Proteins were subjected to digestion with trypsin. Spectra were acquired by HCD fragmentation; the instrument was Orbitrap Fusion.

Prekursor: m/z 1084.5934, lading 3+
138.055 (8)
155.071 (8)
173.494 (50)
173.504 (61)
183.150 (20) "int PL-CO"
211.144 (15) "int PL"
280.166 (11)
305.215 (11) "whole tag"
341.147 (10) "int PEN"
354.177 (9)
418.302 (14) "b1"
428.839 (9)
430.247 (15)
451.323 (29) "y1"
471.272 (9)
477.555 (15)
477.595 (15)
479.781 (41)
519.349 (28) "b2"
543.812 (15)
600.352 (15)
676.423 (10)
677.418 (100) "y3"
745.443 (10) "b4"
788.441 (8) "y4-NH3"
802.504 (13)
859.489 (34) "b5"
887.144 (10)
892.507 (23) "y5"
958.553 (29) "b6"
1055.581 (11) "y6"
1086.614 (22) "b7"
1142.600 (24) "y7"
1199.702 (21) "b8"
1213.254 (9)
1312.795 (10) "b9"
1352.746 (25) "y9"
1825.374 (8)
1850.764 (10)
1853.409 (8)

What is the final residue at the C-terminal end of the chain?
K = lysine.

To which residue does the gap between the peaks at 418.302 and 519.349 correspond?
The gap comes to 101.047. The residue that fits is threonine (T), residue mass 101.048.

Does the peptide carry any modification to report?
Yes, it is modified: a TMTpro tag on the N-terminus and a TMTpro tag on K23.

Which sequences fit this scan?
[+304.2071]-ITPENVQIIFDDPLPISYSQPEK[+304.2071]
Probability: 99%

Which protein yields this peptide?
Ankyrin repeat domain-containing protein 17 (Ankrd17, Q99NH0), residues 1572 to 1594.

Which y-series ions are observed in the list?
y1, y3, y5, y6, y7 and y9.

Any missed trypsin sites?
No.